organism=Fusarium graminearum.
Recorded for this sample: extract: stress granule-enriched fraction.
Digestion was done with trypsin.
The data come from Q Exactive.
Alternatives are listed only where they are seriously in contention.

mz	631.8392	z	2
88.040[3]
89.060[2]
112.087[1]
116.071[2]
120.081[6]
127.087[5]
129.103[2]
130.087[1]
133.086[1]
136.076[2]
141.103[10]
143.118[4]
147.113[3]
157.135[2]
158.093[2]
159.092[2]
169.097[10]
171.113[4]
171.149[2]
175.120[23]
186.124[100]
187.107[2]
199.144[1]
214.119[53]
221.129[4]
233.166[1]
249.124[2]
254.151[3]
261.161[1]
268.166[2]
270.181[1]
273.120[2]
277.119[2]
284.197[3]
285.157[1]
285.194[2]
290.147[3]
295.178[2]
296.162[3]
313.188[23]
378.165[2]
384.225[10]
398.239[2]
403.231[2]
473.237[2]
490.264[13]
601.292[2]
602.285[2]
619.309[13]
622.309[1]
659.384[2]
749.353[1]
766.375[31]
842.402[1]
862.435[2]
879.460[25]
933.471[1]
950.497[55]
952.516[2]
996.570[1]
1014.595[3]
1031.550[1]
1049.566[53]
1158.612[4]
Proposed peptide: NVVALFESLDR (confidence 0.99)
PTMs: none
Elemental formula: C56H91N15O18
Precursor mass error: -2.2 ppm
Intensity explained: 87%
Bonds covered: 9 of 10
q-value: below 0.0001
From protein: Chromosome 4, complete genome (FG09688.1, A0A098DTE3)
Observed mass: 1261.664 Da
Order not fixed by the main ion series: N1-V2
Peak assignments:
imm(D): 88.040
imm(R-NH3): 112.087
imm(F): 120.081
int. VA-CO: 143.118
y1-NH3: 158.093
int. VA: 171.113
int. VV-CO: 171.149
y1: 175.120
a2: 186.124
int. VV: 199.144
b2: 214.119
int. LF-CO: 233.166
int. FE-CO: 249.124
int. LF: 261.161
int. VVA: 270.181
y2-NH3: 273.120
int. FE: 277.119
int. VAL: 284.197
a3: 285.194
y2: 290.147
b3-H2O: 295.178
b3-NH3: 296.162
b3: 313.188
b4: 384.225
y3: 403.231
y4-NH3: 473.237
y4: 490.264
y5-H2O: 601.292
y5-NH3: 602.285
y5: 619.309
y6-NH3: 749.353
y6: 766.375
y7-NH3: 862.435
y7: 879.460
y8-NH3: 933.471
y8: 950.497
y9-H2O: 1031.550
y9: 1049.566